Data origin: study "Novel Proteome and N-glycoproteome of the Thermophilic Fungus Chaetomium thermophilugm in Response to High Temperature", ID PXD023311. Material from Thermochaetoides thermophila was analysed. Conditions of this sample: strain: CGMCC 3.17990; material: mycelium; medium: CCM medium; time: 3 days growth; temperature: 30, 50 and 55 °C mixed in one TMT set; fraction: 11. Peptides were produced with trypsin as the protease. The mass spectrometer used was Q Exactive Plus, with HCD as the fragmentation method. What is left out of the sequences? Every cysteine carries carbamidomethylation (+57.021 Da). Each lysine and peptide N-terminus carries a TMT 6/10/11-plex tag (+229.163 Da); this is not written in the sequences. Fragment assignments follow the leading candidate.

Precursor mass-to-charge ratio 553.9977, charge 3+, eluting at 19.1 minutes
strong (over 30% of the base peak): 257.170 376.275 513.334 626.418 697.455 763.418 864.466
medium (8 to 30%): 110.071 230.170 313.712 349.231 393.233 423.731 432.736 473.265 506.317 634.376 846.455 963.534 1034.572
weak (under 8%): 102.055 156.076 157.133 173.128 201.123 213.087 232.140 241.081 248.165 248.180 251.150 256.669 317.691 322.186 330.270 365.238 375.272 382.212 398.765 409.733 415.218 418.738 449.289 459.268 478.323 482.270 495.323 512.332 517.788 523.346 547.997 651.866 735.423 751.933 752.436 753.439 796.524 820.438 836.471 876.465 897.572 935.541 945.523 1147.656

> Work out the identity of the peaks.
y(1) at 376.275; y(2) at 513.334; y(2)^2 at 257.170; y(3) at 626.418; y(3)^2 at 313.712; y(4) at 697.455; y(4)^2 at 349.231; y(5) at 796.524; y(5)^2 at 398.765; y(6) at 897.572; y(6)^2 at 449.289; b(1) at 393.233; b(2) at 506.317; b(3) at 634.376; b(4) at 763.418; b(5) at 864.466; b(6) at 963.534; b(7) at 1034.572; b(8) at 1147.656; y(2)-H2O at 495.323; b(5)-H2O at 846.455; b(6)-H2O at 945.523; a(1) at 365.238; a(2) at 478.323; a(4) at 735.423; a(5) at 836.471; a(6) at 935.541; prec-H2O^3 at 547.997; internal TV-CO at 173.128; internal TV at 201.123; internal LH at 251.150; internal ALH at 322.186; E immonium at 102.055; H immonium at 110.071; cleaved tag at 230.170

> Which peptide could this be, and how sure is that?
YIQETVALHK (almost certain, 99%)